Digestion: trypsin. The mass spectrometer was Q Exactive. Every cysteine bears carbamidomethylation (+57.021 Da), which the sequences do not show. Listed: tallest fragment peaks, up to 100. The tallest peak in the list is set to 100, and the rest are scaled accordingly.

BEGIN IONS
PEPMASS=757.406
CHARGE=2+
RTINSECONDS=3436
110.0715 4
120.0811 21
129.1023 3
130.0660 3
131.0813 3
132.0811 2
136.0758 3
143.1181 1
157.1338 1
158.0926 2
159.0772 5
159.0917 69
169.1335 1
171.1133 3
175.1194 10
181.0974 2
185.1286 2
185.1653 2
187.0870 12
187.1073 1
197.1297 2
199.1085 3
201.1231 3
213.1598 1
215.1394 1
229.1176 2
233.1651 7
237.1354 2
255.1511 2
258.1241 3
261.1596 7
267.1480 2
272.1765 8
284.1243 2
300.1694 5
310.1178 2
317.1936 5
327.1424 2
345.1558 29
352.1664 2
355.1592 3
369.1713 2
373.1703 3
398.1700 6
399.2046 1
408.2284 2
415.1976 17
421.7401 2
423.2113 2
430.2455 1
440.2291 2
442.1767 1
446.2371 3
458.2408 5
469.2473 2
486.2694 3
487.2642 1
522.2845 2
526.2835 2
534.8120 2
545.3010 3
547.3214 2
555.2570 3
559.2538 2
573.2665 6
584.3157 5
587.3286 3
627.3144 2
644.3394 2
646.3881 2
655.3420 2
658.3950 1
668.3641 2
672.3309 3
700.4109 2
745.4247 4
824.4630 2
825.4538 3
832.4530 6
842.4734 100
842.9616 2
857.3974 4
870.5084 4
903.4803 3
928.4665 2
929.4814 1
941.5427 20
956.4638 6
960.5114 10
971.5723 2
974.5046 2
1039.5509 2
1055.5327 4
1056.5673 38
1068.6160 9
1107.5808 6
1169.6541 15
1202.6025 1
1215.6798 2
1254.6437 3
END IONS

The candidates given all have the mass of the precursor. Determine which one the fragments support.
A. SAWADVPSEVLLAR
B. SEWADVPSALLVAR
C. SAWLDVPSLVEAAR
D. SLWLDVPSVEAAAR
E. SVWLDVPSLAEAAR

Option C.

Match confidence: 99%
Assigned peaks:
842.4734  y8+
159.0917  imm W
1056.5673  y10+
345.1558  b3+
941.5427  y9+
415.1976  WLD internal
1169.6541  y11+
175.1194  y1+
573.2665  b5+
317.1936  y3+
458.2408  b4+
159.0772  b2+
300.1694  y3-NH3+
745.4247  y7+
555.2570  b5-H2O+
131.0813  a2+
258.1241  AW internal
825.4538  y8-NH3+
446.2371  y4+
201.1231  SL internal
545.3010  y5+
672.3309  b6+
824.4630  y8-H2O+
327.1424  b3-H2O+
229.1176  LD internal
197.1297  VP internal
185.1653  LV-CO internal
644.3394  a6+
440.2291  b4-H2O+
421.7401  y8++
158.0926  y1-NH3+
1039.5509  y10-NH3+
169.1335  VP-CO internal
430.2455  a4+
658.3950  y6+
213.1598  LV internal
Likely co-fragmented peptide: HVWVYDGVVFPTIGLNAVAGR, 3+, precursor 757.41. Ions: b2+ 237.1354, b3+ 423.2113, b4+ 522.2845, y6+ 587.3286, y7+ 700.4109, b7+ 857.3974, b8+ 956.4638, b9+ 1055.5327, y11+ 1068.6160, b10+ 1202.6025, y12+ 1215.6798